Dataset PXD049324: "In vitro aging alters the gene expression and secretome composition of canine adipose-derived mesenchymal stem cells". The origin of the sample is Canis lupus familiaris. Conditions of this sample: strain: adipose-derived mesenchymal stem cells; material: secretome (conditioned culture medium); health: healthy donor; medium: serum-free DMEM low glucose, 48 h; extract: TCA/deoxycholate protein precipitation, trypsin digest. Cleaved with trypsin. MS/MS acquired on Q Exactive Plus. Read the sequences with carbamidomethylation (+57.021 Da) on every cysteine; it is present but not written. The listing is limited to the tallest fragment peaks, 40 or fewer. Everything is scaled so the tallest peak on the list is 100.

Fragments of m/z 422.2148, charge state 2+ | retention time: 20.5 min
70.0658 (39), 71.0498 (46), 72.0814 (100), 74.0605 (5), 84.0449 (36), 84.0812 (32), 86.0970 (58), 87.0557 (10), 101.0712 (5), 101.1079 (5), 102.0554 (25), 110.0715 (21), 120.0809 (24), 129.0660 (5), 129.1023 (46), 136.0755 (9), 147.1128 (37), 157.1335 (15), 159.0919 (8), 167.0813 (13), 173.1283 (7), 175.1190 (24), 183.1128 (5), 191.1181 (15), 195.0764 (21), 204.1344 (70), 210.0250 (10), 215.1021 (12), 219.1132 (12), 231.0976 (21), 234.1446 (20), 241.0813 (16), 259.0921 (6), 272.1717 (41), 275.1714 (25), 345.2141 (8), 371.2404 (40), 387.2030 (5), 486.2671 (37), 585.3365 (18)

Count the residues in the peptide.
7 residues in total.

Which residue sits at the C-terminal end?
Arginine, R.

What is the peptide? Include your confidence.
EEVDVPR, probability 0.98

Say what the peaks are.
70.0658 immonium P
72.0814 immonium V
84.0449 immonium E-18
102.0554 a1
175.1190 y1
231.0976 a2
241.0813 b2-18
259.0921 b2
272.1717 y2
371.2404 y3
486.2671 y4
585.3365 y5

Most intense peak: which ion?
m/z 72.0814 = immonium V; the immonium ion of valine.

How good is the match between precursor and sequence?
Referenced to the computed m/z of 422.2140, the error is +2.0 ppm.

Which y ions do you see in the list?
y1, y2, y3, y4 and y5.

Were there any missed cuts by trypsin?
No, none.